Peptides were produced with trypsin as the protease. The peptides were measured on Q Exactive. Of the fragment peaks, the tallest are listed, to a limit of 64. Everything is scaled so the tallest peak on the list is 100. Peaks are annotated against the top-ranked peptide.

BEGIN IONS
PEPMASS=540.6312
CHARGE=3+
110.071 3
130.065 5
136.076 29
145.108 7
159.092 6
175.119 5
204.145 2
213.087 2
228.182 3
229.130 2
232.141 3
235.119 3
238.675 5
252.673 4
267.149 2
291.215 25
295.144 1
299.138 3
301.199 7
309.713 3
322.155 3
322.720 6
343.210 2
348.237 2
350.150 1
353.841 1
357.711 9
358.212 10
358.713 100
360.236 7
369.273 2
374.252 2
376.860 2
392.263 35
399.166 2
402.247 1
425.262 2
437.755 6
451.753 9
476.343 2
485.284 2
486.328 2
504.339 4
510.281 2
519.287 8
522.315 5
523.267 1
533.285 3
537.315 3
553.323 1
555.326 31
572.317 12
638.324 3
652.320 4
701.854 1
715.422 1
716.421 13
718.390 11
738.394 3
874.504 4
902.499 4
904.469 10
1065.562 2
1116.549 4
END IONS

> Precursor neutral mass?
1618.872 Da, from (m/z − 1.00728) × 3.

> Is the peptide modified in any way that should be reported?
Yes, as follows: an iTRAQ 4-plex tag on the N-terminus, an iTRAQ 4-plex tag on K2 and an iTRAQ 4-plex tag on K9.

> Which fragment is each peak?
{"291.22": "y1 +K(+144.10)", "392.26": "y2 +T", "555.33": "y3 +Y", "718.39": "y4 +Y", "904.47": "y5 +W", "1116.55": "y7 +PD", "232.14": "b1 +(+144.10)-S", "504.34": "b2 +K(+144.10)", "252.67": "b2^2", "301.20": "b3^2 +P", "716.42": "b4 +D", "358.71": "b4^2", "902.50": "b5 +W", "451.75": "b5^2", "1065.56": "b6 +Y", "533.29": "b6^2", "374.25": "y2-H2O", "537.32": "y3-H2O", "486.33": "b2-H2O", "204.15": "a1", "476.34": "a2", "874.50": "a5", "213.09": "internal-PD", "322.16": "internal-WY-CO", "350.15": "internal-WY", "399.17": "internal-PDW", "485.28": "internal-K(+144.10)PD", "136.08": "Y immonium", "159.09": "W immonium", "145.11": "intact tag"}

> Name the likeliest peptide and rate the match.
1. (+144.10)-SK(+144.10)PDWYYTK(+144.10) (prob. 99%)

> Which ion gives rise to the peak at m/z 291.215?
m/z 291.215, ion y1, the last residue (K), charge 1+.

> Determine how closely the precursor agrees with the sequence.
The calculated m/z is 540.6313, so the error is -0.2 ppm.